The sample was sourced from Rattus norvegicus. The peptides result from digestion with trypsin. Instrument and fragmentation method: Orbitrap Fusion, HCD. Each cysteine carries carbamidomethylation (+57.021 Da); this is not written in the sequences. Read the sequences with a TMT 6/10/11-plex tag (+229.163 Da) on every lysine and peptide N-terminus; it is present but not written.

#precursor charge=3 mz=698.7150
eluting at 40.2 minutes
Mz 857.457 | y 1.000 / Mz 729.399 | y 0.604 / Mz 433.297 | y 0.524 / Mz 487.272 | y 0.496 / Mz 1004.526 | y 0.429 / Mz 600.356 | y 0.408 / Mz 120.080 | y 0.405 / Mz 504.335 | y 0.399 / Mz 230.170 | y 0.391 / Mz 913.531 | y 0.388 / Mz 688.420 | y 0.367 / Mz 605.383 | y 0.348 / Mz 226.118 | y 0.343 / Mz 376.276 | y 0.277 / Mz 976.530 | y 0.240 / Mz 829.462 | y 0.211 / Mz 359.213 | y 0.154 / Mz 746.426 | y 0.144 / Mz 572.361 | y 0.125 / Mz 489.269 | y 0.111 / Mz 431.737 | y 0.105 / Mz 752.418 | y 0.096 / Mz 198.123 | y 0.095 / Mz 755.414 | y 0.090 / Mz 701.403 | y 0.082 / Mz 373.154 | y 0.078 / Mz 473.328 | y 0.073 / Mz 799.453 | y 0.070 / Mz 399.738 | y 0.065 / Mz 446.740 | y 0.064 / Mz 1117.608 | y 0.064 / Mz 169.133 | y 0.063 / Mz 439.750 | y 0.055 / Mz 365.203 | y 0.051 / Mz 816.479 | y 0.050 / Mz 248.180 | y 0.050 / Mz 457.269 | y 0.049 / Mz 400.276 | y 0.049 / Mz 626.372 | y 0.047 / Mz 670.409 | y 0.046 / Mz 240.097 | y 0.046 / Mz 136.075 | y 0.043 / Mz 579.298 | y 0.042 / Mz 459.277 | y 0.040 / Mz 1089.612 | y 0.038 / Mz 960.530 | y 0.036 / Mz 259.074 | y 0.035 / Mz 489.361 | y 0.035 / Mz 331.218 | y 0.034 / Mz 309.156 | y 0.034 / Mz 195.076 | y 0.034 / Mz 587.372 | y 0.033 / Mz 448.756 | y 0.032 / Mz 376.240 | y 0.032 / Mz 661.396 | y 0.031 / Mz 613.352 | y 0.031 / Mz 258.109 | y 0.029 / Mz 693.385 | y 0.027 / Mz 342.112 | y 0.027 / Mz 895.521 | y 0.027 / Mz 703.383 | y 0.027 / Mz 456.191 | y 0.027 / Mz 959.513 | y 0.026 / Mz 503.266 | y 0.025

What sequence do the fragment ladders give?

Precursor (3+) at m/z 698.7150: neutral mass 2093.123 Da.

We read the y series from the C-terminus, starting from water plus a proton (19.018):
y1 376.276: +357.258 = K(+229.16)
y2 433.297: +57.021 = G
y3 504.335: +71.038 = A
y4 605.383: +101.048 = T
y5 752.418: +147.035 = M(+15.99)
How far from the last y ion to MH+? 1341.71 = residues left unassigned

Take a proton (1.007) as the start and read the b series from the N-terminus:
b1 359.213: +358.206 = E with the terminal +229.16
b2 487.272: +128.059 = Q
b3 600.356: +113.084 = L/I
b4 729.399: +129.043 = E
b5 857.457: +128.058 = Q
b6 1004.526: +147.069 = F
b7 1117.608: +113.082 = L/I

Joining the ladders at b 1117.608 and y 752.418: 225.11 = possibly P + Q (order not shown)

What the steps support is EQLEQFL(225.11 Da)M[Oxidation]TAGK; they leave the rest open. Each L may be isoleucine.

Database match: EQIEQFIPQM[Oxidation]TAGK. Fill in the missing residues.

The gap of 225.11 is PQ, calculated 225.111.
Calculated mass 2093.123 Da; observed 2093.123 Da.

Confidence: 99%
Fragment ions: 857.46 = b5, 729.40 = b4, 433.30 = y2, 487.27 = b2, 1004.53 = b6, 600.36 = b3, 120.08 = immonium F, 504.34 = y3, 230.17 = intact tag, 913.53 = y7-CH4SO, 688.42 = y5-CH4SO, 605.38 = y4, 226.12 = PQ internal, 376.28 = y1, 976.53 = a6, 829.46 = a5, 359.21 = b1, 572.36 = a3, 489.27 = y7^2+, 431.74 = y6-H2O^2+, 752.42 = y5, 198.12 = PQ-CO internal, 701.40 = a4, 373.15 = PQM[Oxidation] internal, 1117.61 = b7, 816.48 = y6-CH4SO, 457.27 = y7-CH4SO^2+, 240.10 = EQ-H2O internal, 459.28 = a2, 1089.61 = a7, 331.22 = a1, 587.37 = y4-H2O, 258.11 = EQ internal, 959.51 = y7-H2O